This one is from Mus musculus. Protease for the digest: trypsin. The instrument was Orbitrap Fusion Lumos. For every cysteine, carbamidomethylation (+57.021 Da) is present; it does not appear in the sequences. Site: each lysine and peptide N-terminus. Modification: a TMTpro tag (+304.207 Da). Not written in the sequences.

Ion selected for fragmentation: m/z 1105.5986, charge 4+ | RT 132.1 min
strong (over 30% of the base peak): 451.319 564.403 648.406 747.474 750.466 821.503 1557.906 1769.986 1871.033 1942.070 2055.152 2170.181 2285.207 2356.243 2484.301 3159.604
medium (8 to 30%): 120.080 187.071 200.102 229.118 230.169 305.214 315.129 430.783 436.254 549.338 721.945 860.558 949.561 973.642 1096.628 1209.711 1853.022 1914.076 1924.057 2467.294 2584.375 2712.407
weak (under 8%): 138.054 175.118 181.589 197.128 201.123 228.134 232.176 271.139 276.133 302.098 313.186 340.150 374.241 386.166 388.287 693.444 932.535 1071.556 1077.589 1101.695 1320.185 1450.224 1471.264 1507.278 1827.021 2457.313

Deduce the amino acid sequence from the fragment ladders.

The precursor sits at m/z 1105.5986 with charge 4+, so the neutral mass is 4418.365 Da.

For the y series, read from the C-terminus and start from water plus a proton (19.018):
y1 451.319: +432.301 = K(+304.21)
y2 564.403: +113.084 = L/I
y3 693.444: +129.041 = E
y4 750.466: +57.022 = G
y5 821.503: +71.037 = A
y6 949.561: +128.058 = Q
y7 1096.628: +147.067 = F
y8 1209.711: +113.083 = L/I
Delta (MH+ - last y): 3209.66 = a stretch that the mass alone does not identify

We read the b series from the N-terminus, starting from a proton (1.007):
b1 436.254: +435.247 = M with the terminal +304.21
b2 549.338: +113.084 = L/I
b3 648.406: +99.068 = V
b4 747.474: +99.068 = V
b5 860.558: +113.084 = L/I
b6 973.642: +113.084 = L/I
b7 1101.695: +128.053 = Q
b? 1557.906: +456.211 = a stretch that the mass alone does not identify
b? 1769.986: +212.080 = a gap (could be D + P, in either order)
b? 1871.033: +101.047 = T
b? 1942.070: +71.037 = A
b? 2055.152: +113.082 = L/I
b? 2170.181: +115.029 = D
b? 2285.207: +115.026 = D
b? 2356.243: +71.036 = A
b? 2484.301: +128.058 = Q
b? 2712.407: +228.106 = a gap (could be D + L/I, or E + V, or M + P, in either order)

Across the two ladders, b 2712.407 to the complement of y 1209.711: 498.26 = a stretch that the mass alone does not identify

Partial sequence: MLVVLLQ<gap 456.211><gap 212.080>TALDDAQ<gap 228.106><gap 498.26>LFQAGELK. Mass does not tell L from I, so L stands for either.

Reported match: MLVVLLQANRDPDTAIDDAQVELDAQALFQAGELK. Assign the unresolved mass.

The gap of 456.211 is ANRD, calculated 456.208.
The gap of 212.080 is PD, calculated 212.080.
The gap of 228.106 is VE, calculated 228.111.
The gap of 498.26 is LDAQA, calculated 498.244.
Total: 4418.365 Da calculated, 4418.365 Da from the precursor.

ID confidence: very strong, 99%
Peak annotations: imm(F) at 120.08 | int DA at 187.07 | int QA at 200.10 | int ID-CO at 201.12 | int QV at 228.13 | int ID at 229.12 | int AQA at 271.14 | int FQ at 276.13 | int DDA at 302.10 | cleaved tag at 305.21 | int LQA at 313.19 | int DAQ at 315.13 | int DAQA at 386.17 | b1 at 436.25 | y1 at 451.32 | b2 at 549.34 | y2 at 564.40 | b3 at 648.41 | y3 at 693.44 | b10++ at 721.95 | b4 at 747.47 | y4 at 750.47 | y5 at 821.50 | b5 at 860.56 | y6-NH3 at 932.54 | y6 at 949.56 | b6 at 973.64 | y7 at 1096.63 | b7 at 1101.70 | y8 at 1209.71 | b11 at 1557.91 | b13 at 1769.99 | b14-H2O at 1853.02 | b14 at 1871.03 | a15 at 1914.08 | b15-H2O at 1924.06 | b15 at 1942.07 | b16 at 2055.15 | b17 at 2170.18 | b18 at 2285.21 | b19 at 2356.24 | b20-NH3 at 2467.29 | b20 at 2484.30 | b22 at 2712.41